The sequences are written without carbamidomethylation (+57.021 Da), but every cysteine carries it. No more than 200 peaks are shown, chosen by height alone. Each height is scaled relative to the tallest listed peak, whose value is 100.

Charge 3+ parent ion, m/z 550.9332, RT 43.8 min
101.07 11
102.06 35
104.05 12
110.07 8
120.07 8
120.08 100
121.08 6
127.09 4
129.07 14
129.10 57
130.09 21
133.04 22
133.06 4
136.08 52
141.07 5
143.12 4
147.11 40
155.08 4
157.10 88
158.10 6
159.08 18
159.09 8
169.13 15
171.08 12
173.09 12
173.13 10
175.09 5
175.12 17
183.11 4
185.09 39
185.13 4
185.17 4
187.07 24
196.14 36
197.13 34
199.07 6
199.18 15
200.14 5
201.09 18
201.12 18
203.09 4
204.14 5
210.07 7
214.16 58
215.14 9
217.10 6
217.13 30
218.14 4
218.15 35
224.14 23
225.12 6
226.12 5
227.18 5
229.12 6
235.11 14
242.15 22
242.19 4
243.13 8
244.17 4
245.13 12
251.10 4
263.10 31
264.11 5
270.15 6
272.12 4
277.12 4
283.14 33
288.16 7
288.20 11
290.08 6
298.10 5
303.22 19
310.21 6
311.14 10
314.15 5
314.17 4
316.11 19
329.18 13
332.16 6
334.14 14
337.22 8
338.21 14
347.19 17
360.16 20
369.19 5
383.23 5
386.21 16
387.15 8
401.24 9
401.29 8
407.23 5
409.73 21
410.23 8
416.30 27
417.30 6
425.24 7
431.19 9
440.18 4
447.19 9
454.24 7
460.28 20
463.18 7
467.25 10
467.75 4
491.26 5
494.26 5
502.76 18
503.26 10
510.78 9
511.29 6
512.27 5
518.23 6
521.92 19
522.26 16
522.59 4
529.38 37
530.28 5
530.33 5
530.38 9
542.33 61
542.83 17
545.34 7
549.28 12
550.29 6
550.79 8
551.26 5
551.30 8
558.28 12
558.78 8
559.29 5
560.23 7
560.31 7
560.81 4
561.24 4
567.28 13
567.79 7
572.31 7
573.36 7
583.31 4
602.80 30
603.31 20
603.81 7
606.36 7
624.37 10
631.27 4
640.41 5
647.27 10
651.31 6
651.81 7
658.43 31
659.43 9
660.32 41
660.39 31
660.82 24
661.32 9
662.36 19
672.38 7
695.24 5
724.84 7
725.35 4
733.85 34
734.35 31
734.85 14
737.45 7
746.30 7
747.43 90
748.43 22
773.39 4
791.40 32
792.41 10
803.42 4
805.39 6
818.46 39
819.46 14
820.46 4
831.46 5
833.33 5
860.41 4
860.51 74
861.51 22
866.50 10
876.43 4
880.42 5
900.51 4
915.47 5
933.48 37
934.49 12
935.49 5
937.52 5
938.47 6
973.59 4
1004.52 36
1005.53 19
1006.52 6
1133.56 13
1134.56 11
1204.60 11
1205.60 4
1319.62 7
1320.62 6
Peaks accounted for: 147.11: y1 +K, 303.22: y2 +R, 416.30: y3 +L, 529.38: y4 +L, 658.43: y5 +E, 818.46: y6 +C, 409.73: y6^2+, 933.48: y7 +D, 467.25: y7^2+, 1004.52: y8 +A, 502.76: y8^2+, 1133.56: y9 +E, 567.28: y9^2+, 1204.60: y10 +A, 602.80: y10^2+, 1319.62: y11 +D, 660.32: y11^2+, 733.85: y12^2+ +F, 521.92: y13^3+ +P, 185.09: b2 +SP, 332.16: b3 +F, 447.19: b4 +D, 518.23: b5 +A, 647.27: b6 +E, 833.33: b8 +AD, 129.10: y1-H2O, 130.09: y1-NH3, 200.14: y3-NH3^2+, 640.41: y5-H2O, 915.47: y7-H2O, 558.28: y9-H2O^2+, 651.31: y11-H2O^2+, 724.84: y12-H2O^2+, 314.15: b3-H2O, 157.10: a2, 272.12: int. AEA, 298.10: int. DAE-H2O, 316.11: int. DAE, 334.14: int. FDA, 360.16: int. PFD, 387.15: int. DAEA, 431.19: int. PFDA, 463.18: int. FDAE, 560.23: int. PFDAE, 631.27: int. PFDAEA, 102.06: immonium E, 120.08: immonium F, 133.04: immonium C(cam), 121.08: immonium F isotope, 158.10: a2 isotope, 410.23: y6^2+ isotope, 417.30: y3 isotope, 467.75: y7^2+ isotope, 503.26: y8^2+ isotope, 522.26: y13^3+ isotope, 522.59: y13^3+ 2nd isotope, 530.38: y4 isotope, 558.78: y9-H2O^2+ isotope, 561.24: int. PFDAE isotope, 567.79: y9^2+ isotope, 603.31: y10^2+ isotope, 603.81: y10^2+ 2nd isotope, 651.81: y11-H2O^2+ isotope, 659.43: y5 isotope, 660.82: y11^2+ isotope, 661.32: y11^2+ 2nd isotope, 725.35: y12-H2O^2+ isotope, 734.35: y12^2+ isotope, 734.85: y12^2+ 2nd isotope, 819.46: y6 isotope, 820.46: y6 2nd isotope, 934.49: y7 isotope, 935.49: y7 2nd isotope, 1005.53: y8 isotope, 1134.56: y9 isotope, 1205.60: y10 isotope, 1320.62: y11 isotope
Putative peptide: SPFDAEADCELLRK
Assignment confidence: confident
Runners-up: none found
Monoisotopic mass: 1649.7719 Da | Cleavages seen: 13 of 13 | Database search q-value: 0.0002 | Precursor neutral mass: 1649.778 Da

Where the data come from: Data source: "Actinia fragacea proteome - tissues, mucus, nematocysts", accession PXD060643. This one is from Actinia fragacea. Digest: trypsin. Recorded with HCD fragmentation (instrument: Q Exactive HF).